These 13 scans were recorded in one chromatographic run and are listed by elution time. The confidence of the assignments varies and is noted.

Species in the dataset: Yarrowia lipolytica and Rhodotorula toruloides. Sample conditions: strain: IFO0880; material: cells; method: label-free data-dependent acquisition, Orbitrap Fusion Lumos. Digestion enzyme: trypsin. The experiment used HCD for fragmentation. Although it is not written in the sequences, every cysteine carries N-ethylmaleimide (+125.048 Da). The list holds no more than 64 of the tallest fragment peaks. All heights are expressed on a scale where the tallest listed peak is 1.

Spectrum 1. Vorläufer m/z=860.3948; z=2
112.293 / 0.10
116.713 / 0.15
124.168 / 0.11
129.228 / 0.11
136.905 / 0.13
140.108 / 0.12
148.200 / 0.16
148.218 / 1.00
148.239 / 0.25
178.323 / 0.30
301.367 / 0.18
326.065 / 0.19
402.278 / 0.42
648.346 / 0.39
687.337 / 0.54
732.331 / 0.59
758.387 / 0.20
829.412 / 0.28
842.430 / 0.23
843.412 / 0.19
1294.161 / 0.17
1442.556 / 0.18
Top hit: MLTEGEETAAPGPSSSR [0.60]
Precursor neutral mass: 1718.775 Da
Assignments:
112.293 / 0.10 (?)
116.713 / 0.15 (?)
124.168 / 0.11 (?)
129.228 / 0.11 (?)
136.905 / 0.13 (?)
140.108 / 0.12 (?)
148.200 / 0.16 (?)
148.218 / 1.00 (?)
148.239 / 0.25 (?)
178.323 / 0.30 (?)
301.367 / 0.18 (?)
326.065 / 0.19 (?)
402.278 / 0.42 (?)
648.346 / 0.39 (?)
687.337 / 0.54 (y7)
732.331 / 0.59 (?)
758.387 / 0.20 (y8)
829.412 / 0.28 (y9)
842.430 / 0.23 (?)
843.412 / 0.19 (?)
1294.161 / 0.17 (?)
1442.556 / 0.18 (?)

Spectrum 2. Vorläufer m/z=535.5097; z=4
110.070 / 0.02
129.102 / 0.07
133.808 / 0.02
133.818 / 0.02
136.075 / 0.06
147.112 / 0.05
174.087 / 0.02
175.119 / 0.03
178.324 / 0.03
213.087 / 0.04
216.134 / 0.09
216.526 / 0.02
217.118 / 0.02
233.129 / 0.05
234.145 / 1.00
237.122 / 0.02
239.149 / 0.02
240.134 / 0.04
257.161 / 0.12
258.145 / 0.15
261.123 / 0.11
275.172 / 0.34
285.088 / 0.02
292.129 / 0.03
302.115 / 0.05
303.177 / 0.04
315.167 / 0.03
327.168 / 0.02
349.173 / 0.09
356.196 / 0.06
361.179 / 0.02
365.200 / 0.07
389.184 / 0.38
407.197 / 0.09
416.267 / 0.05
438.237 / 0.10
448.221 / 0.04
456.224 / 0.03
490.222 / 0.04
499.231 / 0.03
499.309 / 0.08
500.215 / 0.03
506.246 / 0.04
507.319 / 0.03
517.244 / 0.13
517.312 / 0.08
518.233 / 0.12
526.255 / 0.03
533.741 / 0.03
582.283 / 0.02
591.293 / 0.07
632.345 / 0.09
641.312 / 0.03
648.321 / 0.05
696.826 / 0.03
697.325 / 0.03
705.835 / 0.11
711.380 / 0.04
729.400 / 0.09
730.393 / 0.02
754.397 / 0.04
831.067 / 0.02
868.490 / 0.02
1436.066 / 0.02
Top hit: YTHQSHSINLNDPDTLQR [0.90]
Mods: none
Precursor mass error: -2.1 ppm
Intensity explained: 22%
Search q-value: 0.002
Precursor neutral mass: 2138.010 Da
Assignments:
110.070 / 0.02 (H immonium)
129.102 / 0.07 (?)
133.808 / 0.02 (?)
133.818 / 0.02 (?)
136.075 / 0.06 (Y immonium)
147.112 / 0.05 (?)
174.087 / 0.02 (?)
175.119 / 0.03 (y1)
178.324 / 0.03 (?)
213.087 / 0.04 (?)
216.134 / 0.09 (?)
216.526 / 0.02 (?)
217.118 / 0.02 (?)
233.129 / 0.05 (?)
234.145 / 1.00 (?)
237.122 / 0.02 (a2)
239.149 / 0.02 (?)
240.134 / 0.04 (?)
257.161 / 0.12 (?)
258.145 / 0.15 (?)
261.123 / 0.11 (?)
275.172 / 0.34 (?)
285.088 / 0.02 (?)
292.129 / 0.03 (?)
302.115 / 0.05 (?)
303.177 / 0.04 (y2)
315.167 / 0.03 (?)
327.168 / 0.02 (?)
349.173 / 0.09 (?)
356.196 / 0.06 (y6-H2O²⁺)
361.179 / 0.02 (?)
365.200 / 0.07 (y6²⁺)
389.184 / 0.38 (?)
407.197 / 0.09 (?)
416.267 / 0.05 (y3)
438.237 / 0.10 (?)
448.221 / 0.04 (?)
456.224 / 0.03 (?)
490.222 / 0.04 (?)
499.231 / 0.03 (?)
499.309 / 0.08 (y4-H2O)
500.215 / 0.03 (?)
506.246 / 0.04 (?)
507.319 / 0.03 (?)
517.244 / 0.13 (?)
517.312 / 0.08 (y4)
518.233 / 0.12 (?)
526.255 / 0.03 (?)
533.741 / 0.03 (?)
582.283 / 0.02 (b10-H2O²⁺)
591.293 / 0.07 (b10²⁺)
632.345 / 0.09 (y5)
641.312 / 0.03 (?)
648.321 / 0.05 (b11²⁺)
696.826 / 0.03 (b12-H2O²⁺)
697.325 / 0.03 (b12-NH3²⁺)
705.835 / 0.11 (b12²⁺)
711.380 / 0.04 (y6-H2O)
729.400 / 0.09 (y6)
730.393 / 0.02 (?)
754.397 / 0.04 (?)
831.067 / 0.02 (?)
868.490 / 0.02 (?)
1436.066 / 0.02 (?)

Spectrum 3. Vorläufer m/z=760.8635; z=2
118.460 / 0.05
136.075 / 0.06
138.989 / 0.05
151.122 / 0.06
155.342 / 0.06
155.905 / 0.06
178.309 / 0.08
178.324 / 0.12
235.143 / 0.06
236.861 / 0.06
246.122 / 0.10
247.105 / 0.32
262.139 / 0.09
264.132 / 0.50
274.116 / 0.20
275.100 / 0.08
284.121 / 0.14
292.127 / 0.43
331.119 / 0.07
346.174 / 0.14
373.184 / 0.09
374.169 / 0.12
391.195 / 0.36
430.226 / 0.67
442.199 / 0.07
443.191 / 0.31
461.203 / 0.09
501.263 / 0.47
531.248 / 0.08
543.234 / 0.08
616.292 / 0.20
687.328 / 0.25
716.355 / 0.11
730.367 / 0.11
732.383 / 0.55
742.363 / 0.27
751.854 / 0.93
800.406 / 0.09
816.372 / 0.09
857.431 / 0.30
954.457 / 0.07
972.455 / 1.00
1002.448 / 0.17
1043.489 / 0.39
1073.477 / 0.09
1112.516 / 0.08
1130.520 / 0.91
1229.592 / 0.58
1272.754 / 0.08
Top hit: QYVSADGLADAPADK [0.99]
Mods: none
Precursor mass error: -2.0 ppm
Intensity explained: 74%
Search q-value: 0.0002
Precursor neutral mass: 1519.712 Da
Assignments:
118.460 / 0.05 (?)
136.075 / 0.06 (Y immonium)
138.989 / 0.05 (?)
151.122 / 0.06 (?)
155.342 / 0.06 (?)
155.905 / 0.06 (?)
178.309 / 0.08 (?)
178.324 / 0.12 (?)
235.143 / 0.06 (?)
236.861 / 0.06 (?)
246.122 / 0.10 (?)
247.105 / 0.32 (?)
262.139 / 0.09 (y2)
264.132 / 0.50 (a2)
274.116 / 0.20 (b2-H2O)
275.100 / 0.08 (b2-NH3)
284.121 / 0.14 (internal DAP)
292.127 / 0.43 (b2)
331.119 / 0.07 (?)
346.174 / 0.14 (?)
373.184 / 0.09 (b3-H2O)
374.169 / 0.12 (b3-NH3)
391.195 / 0.36 (b3)
430.226 / 0.67 (y4)
442.199 / 0.07 (?)
443.191 / 0.31 (?)
461.203 / 0.09 (b4-NH3)
501.263 / 0.47 (y5)
531.248 / 0.08 (b5-H2O)
543.234 / 0.08 (?)
616.292 / 0.20 (y6)
687.328 / 0.25 (y7)
716.355 / 0.11 (?)
730.367 / 0.11 (?)
732.383 / 0.55 (?)
742.363 / 0.27 (?)
751.854 / 0.93 (precursor-H2O²⁺)
800.406 / 0.09 (y8)
816.372 / 0.09 (?)
857.431 / 0.30 (y9)
954.457 / 0.07 (?)
972.455 / 1.00 (y10)
1002.448 / 0.17 (b10-H2O)
1043.489 / 0.39 (y11)
1073.477 / 0.09 (b11-H2O)
1112.516 / 0.08 (y12-H2O)
1130.520 / 0.91 (y12)
1229.592 / 0.58 (y13)
1272.754 / 0.08 (?)

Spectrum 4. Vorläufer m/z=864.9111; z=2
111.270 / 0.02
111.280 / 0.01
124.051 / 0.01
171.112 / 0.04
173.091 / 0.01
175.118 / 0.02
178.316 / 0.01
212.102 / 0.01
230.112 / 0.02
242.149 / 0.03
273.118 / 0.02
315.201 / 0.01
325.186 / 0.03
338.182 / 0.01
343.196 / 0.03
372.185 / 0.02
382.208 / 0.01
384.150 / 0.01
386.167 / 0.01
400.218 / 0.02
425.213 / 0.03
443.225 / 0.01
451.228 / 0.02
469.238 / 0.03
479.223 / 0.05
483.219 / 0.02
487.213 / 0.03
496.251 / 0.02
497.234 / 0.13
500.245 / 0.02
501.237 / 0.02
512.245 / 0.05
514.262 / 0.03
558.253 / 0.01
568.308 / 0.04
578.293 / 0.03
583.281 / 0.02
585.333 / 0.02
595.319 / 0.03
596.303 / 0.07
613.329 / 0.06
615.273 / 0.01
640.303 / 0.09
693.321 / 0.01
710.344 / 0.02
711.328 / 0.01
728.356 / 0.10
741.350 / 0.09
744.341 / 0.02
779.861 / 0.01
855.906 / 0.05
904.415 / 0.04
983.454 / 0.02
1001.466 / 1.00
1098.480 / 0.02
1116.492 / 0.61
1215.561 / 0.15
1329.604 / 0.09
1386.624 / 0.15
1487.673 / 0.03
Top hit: LGATGNVDPYTGASSYR [0.99]
Mods: none
Precursor mass error: -2.2 ppm
Intensity explained: 90%
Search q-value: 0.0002
Precursor neutral mass: 1727.808 Da
Assignments:
111.270 / 0.02 (?)
111.280 / 0.01 (?)
124.051 / 0.01 (?)
171.112 / 0.04 (b2)
173.091 / 0.01 (internal AT)
175.118 / 0.02 (y1)
178.316 / 0.01 (?)
212.102 / 0.01 (internal GAT-H2O)
230.112 / 0.02 (internal GAT)
242.149 / 0.03 (b3)
273.118 / 0.02 (internal TGN)
315.201 / 0.01 (a4)
325.186 / 0.03 (b4-H2O)
338.182 / 0.01 (y2)
343.196 / 0.03 (b4)
372.185 / 0.02 (internal TGNV)
382.208 / 0.01 (b5-H2O)
384.150 / 0.01 (?)
386.167 / 0.01 (internal GNVD)
400.218 / 0.02 (b5)
425.213 / 0.03 (y3)
443.225 / 0.01 (?)
451.228 / 0.02 (?)
469.238 / 0.03 (?)
479.223 / 0.05 (?)
483.219 / 0.02 (?)
487.213 / 0.03 (?)
496.251 / 0.02 (b6-H2O)
497.234 / 0.13 (b6-NH3)
500.245 / 0.02 (?)
501.237 / 0.02 (y9²⁺)
512.245 / 0.05 (y4)
514.262 / 0.03 (b6)
558.253 / 0.01 (?)
568.308 / 0.04 (?)
578.293 / 0.03 (?)
583.281 / 0.02 (y5)
585.333 / 0.02 (a7)
595.319 / 0.03 (b7-H2O)
596.303 / 0.07 (b7-NH3)
613.329 / 0.06 (b7)
615.273 / 0.01 (?)
640.303 / 0.09 (y6)
693.321 / 0.01 (?)
710.344 / 0.02 (b8-H2O)
711.328 / 0.01 (b8-NH3)
728.356 / 0.10 (b8)
741.350 / 0.09 (y7)
744.341 / 0.02 (y14²⁺)
779.861 / 0.01 (y15²⁺)
855.906 / 0.05 (precursor-H2O²⁺)
904.415 / 0.04 (y8)
983.454 / 0.02 (y9-H2O)
1001.466 / 1.00 (y9)
1098.480 / 0.02 (y10-H2O)
1116.492 / 0.61 (y10)
1215.561 / 0.15 (y11)
1329.604 / 0.09 (y12)
1386.624 / 0.15 (y13)
1487.673 / 0.03 (y14)

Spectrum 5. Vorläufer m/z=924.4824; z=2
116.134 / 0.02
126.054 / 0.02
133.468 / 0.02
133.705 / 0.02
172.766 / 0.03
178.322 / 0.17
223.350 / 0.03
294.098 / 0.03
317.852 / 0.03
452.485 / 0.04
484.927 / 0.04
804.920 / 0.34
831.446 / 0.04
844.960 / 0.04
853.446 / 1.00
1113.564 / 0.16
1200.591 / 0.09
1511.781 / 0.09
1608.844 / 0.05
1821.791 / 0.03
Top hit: AAPPPLTSPGGSDIAVNQR [0.90]
Mods: none
Precursor mass error: -1.9 ppm
Intensity explained: 75%
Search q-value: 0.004
Precursor neutral mass: 1846.950 Da
Assignments:
116.134 / 0.02 (?)
126.054 / 0.02 (?)
133.468 / 0.02 (?)
133.705 / 0.02 (?)
172.766 / 0.03 (?)
178.322 / 0.17 (?)
223.350 / 0.03 (?)
294.098 / 0.03 (?)
317.852 / 0.03 (?)
452.485 / 0.04 (?)
484.927 / 0.04 (?)
804.920 / 0.34 (y16²⁺)
831.446 / 0.04 (?)
844.960 / 0.04 (?)
853.446 / 1.00 (y17²⁺)
1113.564 / 0.16 (y11)
1200.591 / 0.09 (y12)
1511.781 / 0.09 (y15)
1608.844 / 0.05 (y16)
1821.791 / 0.03 (?)

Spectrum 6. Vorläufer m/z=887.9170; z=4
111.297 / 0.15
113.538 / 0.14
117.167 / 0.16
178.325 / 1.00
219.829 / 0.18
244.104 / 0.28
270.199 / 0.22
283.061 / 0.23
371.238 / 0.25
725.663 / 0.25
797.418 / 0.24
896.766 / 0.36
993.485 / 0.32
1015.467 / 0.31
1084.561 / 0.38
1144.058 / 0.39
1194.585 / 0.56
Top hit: SSFSYTSTGSGVTGGFTSHSNTNSISSITSTHPVR [0.60]
Precursor neutral mass: 3547.639 Da
Assignments:
111.297 / 0.15 (?)
113.538 / 0.14 (?)
117.167 / 0.16 (?)
178.325 / 1.00 (?)
219.829 / 0.18 (?)
244.104 / 0.28 (?)
270.199 / 0.22 (?)
283.061 / 0.23 (?)
371.238 / 0.25 (y3)
725.663 / 0.25 (?)
797.418 / 0.24 (y7)
896.766 / 0.36 (y27³⁺)
993.485 / 0.32 (?)
1015.467 / 0.31 (?)
1084.561 / 0.38 (y10)
1144.058 / 0.39 (y22²⁺)
1194.585 / 0.56 (y23²⁺)

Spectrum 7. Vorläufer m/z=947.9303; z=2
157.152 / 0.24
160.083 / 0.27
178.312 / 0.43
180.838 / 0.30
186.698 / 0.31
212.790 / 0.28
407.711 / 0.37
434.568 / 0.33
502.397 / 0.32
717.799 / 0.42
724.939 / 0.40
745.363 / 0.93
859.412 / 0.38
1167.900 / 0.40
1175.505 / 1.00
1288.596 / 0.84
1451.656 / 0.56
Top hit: IDSQYLDNSNPTDAWR [0.90]
Mods: none
Precursor mass error: -1.7 ppm
Intensity explained: 48%
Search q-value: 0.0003
Precursor neutral mass: 1893.846 Da
Assignments:
157.152 / 0.24 (?)
160.083 / 0.27 (?)
178.312 / 0.43 (?)
180.838 / 0.30 (?)
186.698 / 0.31 (?)
212.790 / 0.28 (?)
407.711 / 0.37 (?)
434.568 / 0.33 (?)
502.397 / 0.32 (?)
717.799 / 0.42 (?)
724.939 / 0.40 (?)
745.363 / 0.93 (y6)
859.412 / 0.38 (y7)
1167.900 / 0.40 (?)
1175.505 / 1.00 (y10)
1288.596 / 0.84 (y11)
1451.656 / 0.56 (y12)

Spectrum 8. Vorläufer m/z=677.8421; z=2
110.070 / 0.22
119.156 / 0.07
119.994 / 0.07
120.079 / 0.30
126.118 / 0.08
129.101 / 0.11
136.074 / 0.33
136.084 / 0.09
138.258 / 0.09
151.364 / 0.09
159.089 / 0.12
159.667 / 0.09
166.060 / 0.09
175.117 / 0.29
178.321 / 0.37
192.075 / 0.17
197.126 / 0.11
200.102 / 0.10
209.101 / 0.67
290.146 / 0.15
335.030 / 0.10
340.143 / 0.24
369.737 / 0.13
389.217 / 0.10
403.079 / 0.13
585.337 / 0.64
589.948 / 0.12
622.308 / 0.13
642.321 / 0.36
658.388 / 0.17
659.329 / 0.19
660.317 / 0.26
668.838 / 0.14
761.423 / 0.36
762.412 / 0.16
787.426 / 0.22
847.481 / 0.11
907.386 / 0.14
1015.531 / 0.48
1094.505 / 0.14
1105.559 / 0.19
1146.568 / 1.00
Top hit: AHMDLEGLVVDR [0.99]
Mods: none
Precursor mass error: -1.1 ppm
Intensity explained: 44%
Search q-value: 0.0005
Precursor neutral mass: 1353.670 Da
Assignments:
110.070 / 0.22 (H immonium)
119.156 / 0.07 (?)
119.994 / 0.07 (?)
120.079 / 0.30 (?)
126.118 / 0.08 (?)
129.101 / 0.11 (?)
136.074 / 0.33 (?)
136.084 / 0.09 (?)
138.258 / 0.09 (?)
151.364 / 0.09 (?)
159.089 / 0.12 (?)
159.667 / 0.09 (?)
166.060 / 0.09 (?)
175.117 / 0.29 (y1)
178.321 / 0.37 (?)
192.075 / 0.17 (?)
197.126 / 0.11 (?)
200.102 / 0.10 (?)
209.101 / 0.67 (b2)
290.146 / 0.15 (y2)
335.030 / 0.10 (?)
340.143 / 0.24 (b3)
369.737 / 0.13 (?)
389.217 / 0.10 (y3)
403.079 / 0.13 (?)
585.337 / 0.64 (?)
589.948 / 0.12 (?)
622.308 / 0.13 (?)
642.321 / 0.36 (y11²⁺)
658.388 / 0.17 (y6)
659.329 / 0.19 (?)
660.317 / 0.26 (?)
668.838 / 0.14 (precursor-H2O²⁺)
761.423 / 0.36 (?)
762.412 / 0.16 (?)
787.426 / 0.22 (y7)
847.481 / 0.11 (?)
907.386 / 0.14 (?)
1015.531 / 0.48 (y9)
1094.505 / 0.14 (?)
1105.559 / 0.19 (?)
1146.568 / 1.00 (y10)

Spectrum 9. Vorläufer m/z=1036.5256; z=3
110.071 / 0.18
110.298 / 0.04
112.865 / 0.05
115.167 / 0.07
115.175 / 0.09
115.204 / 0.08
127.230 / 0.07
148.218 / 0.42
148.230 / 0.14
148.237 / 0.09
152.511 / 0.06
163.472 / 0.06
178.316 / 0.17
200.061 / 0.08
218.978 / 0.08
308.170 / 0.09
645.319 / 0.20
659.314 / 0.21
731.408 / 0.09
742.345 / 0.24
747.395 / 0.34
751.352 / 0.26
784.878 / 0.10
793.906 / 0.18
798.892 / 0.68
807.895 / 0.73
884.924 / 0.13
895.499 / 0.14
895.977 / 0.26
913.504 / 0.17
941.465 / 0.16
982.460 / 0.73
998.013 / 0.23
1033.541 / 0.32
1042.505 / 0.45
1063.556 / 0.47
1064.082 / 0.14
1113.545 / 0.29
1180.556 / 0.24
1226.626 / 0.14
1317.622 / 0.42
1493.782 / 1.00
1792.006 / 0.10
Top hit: (+42.01)-ATRPAQAEDPTHPSIPGLIAPSSGHSPFAR [0.90]
Mods: acetylation on the N-terminus
Precursor mass error: -1.1 ppm
Intensity explained: 73%
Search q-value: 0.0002
Precursor neutral mass: 3106.555 Da
Assignments:
110.071 / 0.18 (H immonium)
110.298 / 0.04 (?)
112.865 / 0.05 (?)
115.167 / 0.07 (?)
115.175 / 0.09 (?)
115.204 / 0.08 (?)
127.230 / 0.07 (?)
148.218 / 0.42 (?)
148.230 / 0.14 (?)
148.237 / 0.09 (?)
152.511 / 0.06 (?)
163.472 / 0.06 (?)
178.316 / 0.17 (?)
200.061 / 0.08 (?)
218.978 / 0.08 (?)
308.170 / 0.09 (?)
645.319 / 0.20 (?)
659.314 / 0.21 (b12²⁺)
731.408 / 0.09 (?)
742.345 / 0.24 (b14-H2O²⁺)
747.395 / 0.34 (y15²⁺)
751.352 / 0.26 (b14²⁺)
784.878 / 0.10 (?)
793.906 / 0.18 (?)
798.892 / 0.68 (b15-H2O²⁺)
807.895 / 0.73 (b15²⁺)
884.924 / 0.13 (b17²⁺)
895.499 / 0.14 (?)
895.977 / 0.26 (y18²⁺)
913.504 / 0.17 (?)
941.465 / 0.16 (b18²⁺)
982.460 / 0.73 (b9)
998.013 / 0.23 (b19²⁺)
1033.541 / 0.32 (b20²⁺)
1042.505 / 0.45 (y10)
1063.556 / 0.47 (y21²⁺)
1064.082 / 0.14 (?)
1113.545 / 0.29 (y11)
1180.556 / 0.24 (b11)
1226.626 / 0.14 (y12)
1317.622 / 0.42 (b12)
1493.782 / 1.00 (y15)
1792.006 / 0.10 (?)

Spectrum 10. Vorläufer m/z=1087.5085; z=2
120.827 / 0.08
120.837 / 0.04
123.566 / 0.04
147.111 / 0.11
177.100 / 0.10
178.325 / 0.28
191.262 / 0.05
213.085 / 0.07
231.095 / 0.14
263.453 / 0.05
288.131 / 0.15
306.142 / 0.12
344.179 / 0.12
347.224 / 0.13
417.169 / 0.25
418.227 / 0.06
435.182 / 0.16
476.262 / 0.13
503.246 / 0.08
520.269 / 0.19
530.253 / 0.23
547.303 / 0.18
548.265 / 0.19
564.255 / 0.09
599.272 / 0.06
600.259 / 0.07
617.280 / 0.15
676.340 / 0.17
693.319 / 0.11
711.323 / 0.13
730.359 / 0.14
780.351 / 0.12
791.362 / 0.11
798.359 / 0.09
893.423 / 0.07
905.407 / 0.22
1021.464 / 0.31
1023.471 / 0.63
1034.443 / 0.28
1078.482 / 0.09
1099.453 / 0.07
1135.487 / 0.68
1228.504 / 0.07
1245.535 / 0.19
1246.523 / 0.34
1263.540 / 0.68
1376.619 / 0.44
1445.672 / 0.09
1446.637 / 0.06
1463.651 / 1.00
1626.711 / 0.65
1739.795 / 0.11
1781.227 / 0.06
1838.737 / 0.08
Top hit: GFTELYSLQTENDEAETVK [0.99]
Mods: none
Precursor mass error: -1.8 ppm
Intensity explained: 75%
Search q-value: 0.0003
Precursor neutral mass: 2173.002 Da
Assignments:
120.827 / 0.08 (?)
120.837 / 0.04 (?)
123.566 / 0.04 (?)
147.111 / 0.11 (y1)
177.100 / 0.10 (a2)
178.325 / 0.28 (?)
191.262 / 0.05 (?)
213.085 / 0.07 (?)
231.095 / 0.14 (?)
263.453 / 0.05 (?)
288.131 / 0.15 (b3-H2O)
306.142 / 0.12 (b3)
344.179 / 0.12 (internal TEL)
347.224 / 0.13 (y3)
417.169 / 0.25 (b4-H2O)
418.227 / 0.06 (?)
435.182 / 0.16 (b4)
476.262 / 0.13 (y4)
503.246 / 0.08 (?)
520.269 / 0.19 (a5)
530.253 / 0.23 (b5-H2O)
547.303 / 0.18 (y5)
548.265 / 0.19 (b5)
564.255 / 0.09 (?)
599.272 / 0.06 (?)
600.259 / 0.07 (?)
617.280 / 0.15 (?)
676.340 / 0.17 (y6)
693.319 / 0.11 (b6-H2O)
711.323 / 0.13 (b6)
730.359 / 0.14 (?)
780.351 / 0.12 (b7-H2O)
791.362 / 0.11 (y7)
798.359 / 0.09 (b7)
893.423 / 0.07 (b8-H2O)
905.407 / 0.22 (y8)
1021.464 / 0.31 (?)
1023.471 / 0.63 (?)
1034.443 / 0.28 (y9)
1078.482 / 0.09 (precursor-H2O²⁺)
1099.453 / 0.07 (?)
1135.487 / 0.68 (y10)
1228.504 / 0.07 (?)
1245.535 / 0.19 (y11-H2O)
1246.523 / 0.34 (y11-NH3)
1263.540 / 0.68 (y11)
1376.619 / 0.44 (y12)
1445.672 / 0.09 (y13-H2O)
1446.637 / 0.06 (y13-NH3)
1463.651 / 1.00 (y13)
1626.711 / 0.65 (y14)
1739.795 / 0.11 (y15)
1781.227 / 0.06 (?)
1838.737 / 0.08 (?)

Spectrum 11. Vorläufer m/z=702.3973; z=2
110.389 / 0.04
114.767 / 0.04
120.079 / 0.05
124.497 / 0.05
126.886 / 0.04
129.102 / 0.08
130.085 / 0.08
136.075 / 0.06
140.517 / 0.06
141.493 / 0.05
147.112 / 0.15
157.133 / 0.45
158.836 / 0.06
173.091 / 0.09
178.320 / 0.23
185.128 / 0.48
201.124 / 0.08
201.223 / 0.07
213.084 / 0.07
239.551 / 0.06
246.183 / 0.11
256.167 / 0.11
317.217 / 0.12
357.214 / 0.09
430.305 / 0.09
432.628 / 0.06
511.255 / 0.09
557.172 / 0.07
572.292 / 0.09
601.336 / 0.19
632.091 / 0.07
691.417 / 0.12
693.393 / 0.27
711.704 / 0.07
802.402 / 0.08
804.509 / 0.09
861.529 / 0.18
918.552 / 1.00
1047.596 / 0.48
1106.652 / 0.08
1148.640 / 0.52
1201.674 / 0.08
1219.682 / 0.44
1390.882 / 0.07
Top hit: ALATEGGLNFIAVK [0.99]
Mods: none
Precursor mass error: -1.4 ppm
Intensity explained: 77%
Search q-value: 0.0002
Precursor neutral mass: 1402.780 Da
Assignments:
110.389 / 0.04 (?)
114.767 / 0.04 (?)
120.079 / 0.05 (F immonium)
124.497 / 0.05 (?)
126.886 / 0.04 (?)
129.102 / 0.08 (y1-H2O)
130.085 / 0.08 (y1-NH3)
136.075 / 0.06 (?)
140.517 / 0.06 (?)
141.493 / 0.05 (?)
147.112 / 0.15 (y1)
157.133 / 0.45 (a2)
158.836 / 0.06 (?)
173.091 / 0.09 (internal AT)
178.320 / 0.23 (?)
185.128 / 0.48 (b2)
201.124 / 0.08 (?)
201.223 / 0.07 (?)
213.084 / 0.07 (?)
239.551 / 0.06 (?)
246.183 / 0.11 (y2)
256.167 / 0.11 (b3)
317.217 / 0.12 (y3)
357.214 / 0.09 (b4)
430.305 / 0.09 (y4)
432.628 / 0.06 (?)
511.255 / 0.09 (?)
557.172 / 0.07 (?)
572.292 / 0.09 (?)
601.336 / 0.19 (y12-H2O²⁺)
632.091 / 0.07 (?)
691.417 / 0.12 (y6)
693.393 / 0.27 (precursor-H2O²⁺)
711.704 / 0.07 (?)
802.402 / 0.08 (?)
804.509 / 0.09 (y7)
861.529 / 0.18 (y8)
918.552 / 1.00 (y9)
1047.596 / 0.48 (y10)
1106.652 / 0.08 (?)
1148.640 / 0.52 (y11)
1201.674 / 0.08 (y12-H2O)
1219.682 / 0.44 (y12)
1390.882 / 0.07 (?)

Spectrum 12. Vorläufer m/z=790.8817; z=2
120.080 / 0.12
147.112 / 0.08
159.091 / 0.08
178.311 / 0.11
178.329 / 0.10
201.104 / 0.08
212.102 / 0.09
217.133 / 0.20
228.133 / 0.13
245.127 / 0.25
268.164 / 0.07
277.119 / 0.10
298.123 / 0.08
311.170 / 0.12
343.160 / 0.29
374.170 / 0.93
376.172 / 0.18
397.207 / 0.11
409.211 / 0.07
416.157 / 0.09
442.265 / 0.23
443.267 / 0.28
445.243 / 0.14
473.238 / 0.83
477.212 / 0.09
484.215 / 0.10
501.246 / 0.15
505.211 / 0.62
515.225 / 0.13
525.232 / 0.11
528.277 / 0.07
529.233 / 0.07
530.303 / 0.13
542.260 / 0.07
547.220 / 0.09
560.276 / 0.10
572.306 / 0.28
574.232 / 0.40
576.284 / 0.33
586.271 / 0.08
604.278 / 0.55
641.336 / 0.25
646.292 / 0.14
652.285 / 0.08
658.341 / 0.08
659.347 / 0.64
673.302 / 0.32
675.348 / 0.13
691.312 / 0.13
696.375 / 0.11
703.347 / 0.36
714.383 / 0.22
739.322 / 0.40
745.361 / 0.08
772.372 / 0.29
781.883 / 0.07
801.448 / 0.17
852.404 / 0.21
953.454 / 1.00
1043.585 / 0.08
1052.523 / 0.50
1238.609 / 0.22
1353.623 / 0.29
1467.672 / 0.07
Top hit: INDWVTISNEFDK [0.99]
Mods: none
Precursor mass error: -1.9 ppm
Intensity explained: 29%
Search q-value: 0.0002
Precursor neutral mass: 1579.749 Da
Assignments:
120.080 / 0.12 (F immonium)
147.112 / 0.08 (y1)
159.091 / 0.08 (W immonium)
178.311 / 0.11 (?)
178.329 / 0.10 (?)
201.104 / 0.08 (?)
212.102 / 0.09 (?)
217.133 / 0.20 (?)
228.133 / 0.13 (b2)
245.127 / 0.25 (?)
268.164 / 0.07 (?)
277.119 / 0.10 (?)
298.123 / 0.08 (?)
311.170 / 0.12 (?)
343.160 / 0.29 (b3)
374.170 / 0.93 (?)
376.172 / 0.18 (?)
397.207 / 0.11 (?)
409.211 / 0.07 (y3)
416.157 / 0.09 (internal NDW)
442.265 / 0.23 (?)
443.267 / 0.28 (?)
445.243 / 0.14 (?)
473.238 / 0.83 (?)
477.212 / 0.09 (?)
484.215 / 0.10 (?)
501.246 / 0.15 (a4)
505.211 / 0.62 (?)
515.225 / 0.13 (internal NDWV)
525.232 / 0.11 (?)
528.277 / 0.07 (?)
529.233 / 0.07 (b4)
530.303 / 0.13 (?)
542.260 / 0.07 (?)
547.220 / 0.09 (?)
560.276 / 0.10 (?)
572.306 / 0.28 (?)
574.232 / 0.40 (?)
576.284 / 0.33 (?)
586.271 / 0.08 (?)
604.278 / 0.55 (?)
641.336 / 0.25 (?)
646.292 / 0.14 (?)
652.285 / 0.08 (y5)
658.341 / 0.08 (?)
659.347 / 0.64 (?)
673.302 / 0.32 (?)
675.348 / 0.13 (?)
691.312 / 0.13 (?)
696.375 / 0.11 (?)
703.347 / 0.36 (?)
714.383 / 0.22 (?)
739.322 / 0.40 (y6)
745.361 / 0.08 (?)
772.372 / 0.29 (?)
781.883 / 0.07 (precursor-H2O²⁺)
801.448 / 0.17 (?)
852.404 / 0.21 (y7)
953.454 / 1.00 (y8)
1043.585 / 0.08 (?)
1052.523 / 0.50 (y9)
1238.609 / 0.22 (y10)
1353.623 / 0.29 (y11)
1467.672 / 0.07 (y12)

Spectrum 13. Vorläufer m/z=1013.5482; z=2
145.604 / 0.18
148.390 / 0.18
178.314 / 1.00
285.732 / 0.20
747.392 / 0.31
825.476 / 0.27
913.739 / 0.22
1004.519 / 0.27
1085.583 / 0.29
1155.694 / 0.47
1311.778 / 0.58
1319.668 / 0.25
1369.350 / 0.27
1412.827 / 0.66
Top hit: TPSDAAATGVQSGALGGLLIAR [0.60]
Precursor neutral mass: 2025.082 Da
Assignments:
145.604 / 0.18 (?)
148.390 / 0.18 (?)
178.314 / 1.00 (?)
285.732 / 0.20 (?)
747.392 / 0.31 (?)
825.476 / 0.27 (?)
913.739 / 0.22 (?)
1004.519 / 0.27 (?)
1085.583 / 0.29 (?)
1155.694 / 0.47 (y12)
1311.778 / 0.58 (y14)
1319.668 / 0.25 (?)
1369.350 / 0.27 (?)
1412.827 / 0.66 (y15)